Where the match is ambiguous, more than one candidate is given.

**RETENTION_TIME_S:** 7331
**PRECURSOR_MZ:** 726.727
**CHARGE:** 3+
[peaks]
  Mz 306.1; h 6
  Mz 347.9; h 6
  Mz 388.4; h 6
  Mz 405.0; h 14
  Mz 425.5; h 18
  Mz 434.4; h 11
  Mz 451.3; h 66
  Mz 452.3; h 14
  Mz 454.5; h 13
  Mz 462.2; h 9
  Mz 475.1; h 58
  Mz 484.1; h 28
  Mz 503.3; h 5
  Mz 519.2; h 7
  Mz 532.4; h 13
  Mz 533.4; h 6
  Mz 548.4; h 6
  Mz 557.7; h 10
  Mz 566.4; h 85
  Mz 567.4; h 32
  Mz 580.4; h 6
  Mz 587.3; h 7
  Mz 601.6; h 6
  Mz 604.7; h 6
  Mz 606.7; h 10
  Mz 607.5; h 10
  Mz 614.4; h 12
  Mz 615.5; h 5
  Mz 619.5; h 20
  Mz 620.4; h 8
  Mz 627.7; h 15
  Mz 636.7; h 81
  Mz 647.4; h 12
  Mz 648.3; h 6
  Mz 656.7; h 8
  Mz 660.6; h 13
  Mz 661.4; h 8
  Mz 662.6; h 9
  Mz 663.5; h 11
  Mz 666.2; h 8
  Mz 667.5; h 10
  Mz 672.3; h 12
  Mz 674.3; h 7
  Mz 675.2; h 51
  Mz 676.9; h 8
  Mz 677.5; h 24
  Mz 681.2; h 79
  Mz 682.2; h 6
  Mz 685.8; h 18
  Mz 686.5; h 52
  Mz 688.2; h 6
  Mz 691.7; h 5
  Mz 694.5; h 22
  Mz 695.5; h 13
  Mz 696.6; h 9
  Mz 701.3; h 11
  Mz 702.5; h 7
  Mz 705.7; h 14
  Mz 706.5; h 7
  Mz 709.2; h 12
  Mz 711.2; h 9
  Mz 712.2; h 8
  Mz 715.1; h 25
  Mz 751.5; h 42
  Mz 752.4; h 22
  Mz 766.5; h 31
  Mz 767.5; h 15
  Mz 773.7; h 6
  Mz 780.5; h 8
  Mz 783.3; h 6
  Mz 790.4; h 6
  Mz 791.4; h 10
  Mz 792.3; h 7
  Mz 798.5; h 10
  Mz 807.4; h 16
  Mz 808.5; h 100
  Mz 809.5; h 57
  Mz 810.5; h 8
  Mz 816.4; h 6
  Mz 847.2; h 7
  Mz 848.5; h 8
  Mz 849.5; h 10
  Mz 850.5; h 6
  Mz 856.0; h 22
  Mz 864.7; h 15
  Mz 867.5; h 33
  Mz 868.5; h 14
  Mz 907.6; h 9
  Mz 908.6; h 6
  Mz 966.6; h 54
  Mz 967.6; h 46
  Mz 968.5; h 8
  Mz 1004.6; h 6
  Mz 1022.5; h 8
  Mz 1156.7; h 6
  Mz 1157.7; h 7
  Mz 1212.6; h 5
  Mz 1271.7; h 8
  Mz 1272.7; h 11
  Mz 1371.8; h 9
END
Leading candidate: (+304.21)-NISFTVW(+3.99)DVGGQDK(+304.21) (prob. 90%)
Modified residues: a TMTpro tag on the N-terminus, oxidation to kynurenine on W7 and a TMTpro tag on K14; Elemental formula: C85[13C]14H154N20[15N]4O30; Intensity explained: 51%; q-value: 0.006; Observed mass: 2177.159 Da; Residues whose order the peaks leave open: N1-I2
What each peak is: [(347.9, "y3^2"), (434.4, "b5^2 or y1-NH3"), (451.3, "y1"), (452.3, "y1 isotope"), (454.5, "y6^2"), (532.4, "b2"), (533.4, "b2 isotope"), (548.4, "y2-H2O"), (566.4, "y2"), (567.4, "y2 isotope"), (606.7, "y8^2"), (619.5, "b3"), (620.4, "b3 isotope"), (636.7, "b8^2"), (647.4, "y9-H2O^2"), (656.7, "y9^2"), (685.8, "b9^2"), (694.5, "y3"), (751.5, "y4"), (752.4, "y4 isotope"), (766.5, "b4"), (767.5, "b4 isotope"), (780.5, "y11^2"), (790.4, "y5-H2O"), (791.4, "y5-NH3"), (808.5, "y5"), (809.5, "y5 isotope"), (849.5, "b5-H2O"), (864.7, "b13^2"), (867.5, "b5"), (868.5, "b5 isotope"), (907.6, "y6"), (908.6, "y6 isotope"), (966.6, "b6"), (1022.5, "y7"), (1156.7, "b7"), (1212.6, "y8"), (1271.7, "b8")]

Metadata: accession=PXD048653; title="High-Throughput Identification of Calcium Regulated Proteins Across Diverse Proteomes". Species sampled: Homo sapiens. The sample: strain: HEK293T; material: cell lysate, soluble fraction after heating; treatment: thermal gradient 42-62 °C (PISA); fraction: 2. Enzyme used for proteolysis: trypsin. The peptide ions were fragmented by CID; the mass spectrometer was Orbitrap Eclipse. Fragment m/z values are accurate only to about 0.5.